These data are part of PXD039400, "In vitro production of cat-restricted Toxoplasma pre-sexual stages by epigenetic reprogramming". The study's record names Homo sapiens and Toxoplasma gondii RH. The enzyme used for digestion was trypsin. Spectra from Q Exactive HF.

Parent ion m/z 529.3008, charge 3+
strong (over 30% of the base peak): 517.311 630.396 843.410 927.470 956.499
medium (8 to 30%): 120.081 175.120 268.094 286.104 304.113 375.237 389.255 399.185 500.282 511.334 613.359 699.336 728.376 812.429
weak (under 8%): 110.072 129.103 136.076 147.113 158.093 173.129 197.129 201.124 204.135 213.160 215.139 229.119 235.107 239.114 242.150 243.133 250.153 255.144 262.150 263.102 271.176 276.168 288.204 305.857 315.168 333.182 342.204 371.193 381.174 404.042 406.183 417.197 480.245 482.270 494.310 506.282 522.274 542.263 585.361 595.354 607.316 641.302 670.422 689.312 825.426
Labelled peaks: 158.093 = y1-17, 175.120 = y1, 197.129 = int(LT-18), 201.124 = int(ID-28), 215.139 = int(LT), 229.119 = int(ID), 242.150 = int(LQ), 243.133 = int(LE), 250.153 = y4-18^2+, 276.168 = y2, 342.204 = int(DLL), 389.255 = y3, 500.282 = y4-17, 517.311 = y4, 585.361 = a5, 595.354 = b5-18, 613.359 = b5, 630.396 = y5, 728.376 = b6, 843.410 = b7, 956.499 = b8
Top candidate: KLEEIDDLLQLTR
Chance of being right: 99%
Competing matches: none in contention
Theoretical neutral mass: 1584.8723 Da | Mass error: +5.2 ppm | Explained intensity: 57% | Protein: Cyst matrix protein (BN1205_017540, B9Q5Z1) | Taxon: Toxoplasma gondii | Order taken from the database: K1-I5